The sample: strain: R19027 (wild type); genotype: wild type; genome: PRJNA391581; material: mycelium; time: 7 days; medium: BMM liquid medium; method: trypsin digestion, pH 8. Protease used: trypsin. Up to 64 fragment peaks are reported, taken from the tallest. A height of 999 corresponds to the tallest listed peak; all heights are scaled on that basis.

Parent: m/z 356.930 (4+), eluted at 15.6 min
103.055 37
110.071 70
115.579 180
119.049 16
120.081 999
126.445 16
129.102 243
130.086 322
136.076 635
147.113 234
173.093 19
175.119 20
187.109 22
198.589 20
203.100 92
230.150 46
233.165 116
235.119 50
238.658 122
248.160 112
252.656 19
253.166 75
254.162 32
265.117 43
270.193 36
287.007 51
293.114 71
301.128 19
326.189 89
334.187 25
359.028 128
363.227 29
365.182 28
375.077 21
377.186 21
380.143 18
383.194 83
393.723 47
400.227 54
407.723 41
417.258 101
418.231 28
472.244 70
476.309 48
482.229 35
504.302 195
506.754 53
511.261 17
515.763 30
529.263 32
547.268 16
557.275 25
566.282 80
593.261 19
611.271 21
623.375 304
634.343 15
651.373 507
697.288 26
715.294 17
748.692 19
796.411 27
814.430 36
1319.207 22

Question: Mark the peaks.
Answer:
- 147.113: y1
- 248.160: y2
- 482.229: y4
- 611.271: y5
- 417.258: b3
- 651.373: b5
- 326.189: b5++
- 814.430: b6
- 407.723: b6++
- 472.244: b7++
- 515.763: b8++
- 129.102: y1-H2O
- 130.086: y1-NH3
- 230.150: y2-H2O
- 115.579: y2-H2O++
- 377.186: y3-H2O
- 418.231: y4-CH4SO
- 593.261: y5-H2O
- 634.343: b5-NH3
- 506.754: b8-H2O++
- 233.165: a2
- 623.375: a5
- 235.119: PH internal
- 254.162: RP internal
- 265.117: YE-CO internal
- 270.193: LR internal
- 293.114: YE internal
- 301.128: HY internal
- 380.143: YES internal
- 504.302: LRPH internal
- 110.071: immonium H
- 120.081: immonium F
- 136.076: immonium Y

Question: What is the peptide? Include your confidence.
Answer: FLRPHYESM(ox)TK
Probability: 99%